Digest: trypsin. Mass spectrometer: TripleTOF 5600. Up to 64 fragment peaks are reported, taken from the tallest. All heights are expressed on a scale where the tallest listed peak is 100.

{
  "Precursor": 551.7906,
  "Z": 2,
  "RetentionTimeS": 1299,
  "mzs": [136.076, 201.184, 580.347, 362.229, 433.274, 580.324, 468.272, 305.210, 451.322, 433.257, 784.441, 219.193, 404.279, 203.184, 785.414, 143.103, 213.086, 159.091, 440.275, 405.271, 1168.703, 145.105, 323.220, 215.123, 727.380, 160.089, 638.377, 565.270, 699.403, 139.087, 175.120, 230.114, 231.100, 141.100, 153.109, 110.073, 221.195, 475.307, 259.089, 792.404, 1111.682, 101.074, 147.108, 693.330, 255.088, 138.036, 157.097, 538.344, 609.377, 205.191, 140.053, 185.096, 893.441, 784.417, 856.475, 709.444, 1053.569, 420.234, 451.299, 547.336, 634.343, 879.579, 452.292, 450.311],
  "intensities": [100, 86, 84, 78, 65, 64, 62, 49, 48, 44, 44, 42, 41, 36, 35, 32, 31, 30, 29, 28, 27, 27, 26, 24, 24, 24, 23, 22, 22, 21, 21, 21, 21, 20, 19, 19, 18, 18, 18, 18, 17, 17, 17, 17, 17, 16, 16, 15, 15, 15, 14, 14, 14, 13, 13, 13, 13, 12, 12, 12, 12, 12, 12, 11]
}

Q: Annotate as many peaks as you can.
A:
* 362.229 = b1
* 433.274 = b2
* 580.347 = b3
* 784.441 = b5
* 230.114 = y2-H2O
* 231.100 = y2-NH3
* 405.271 = a2
* 305.210 = whole tag

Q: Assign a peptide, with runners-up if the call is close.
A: (+304.21)-GAFFGAQT (85%)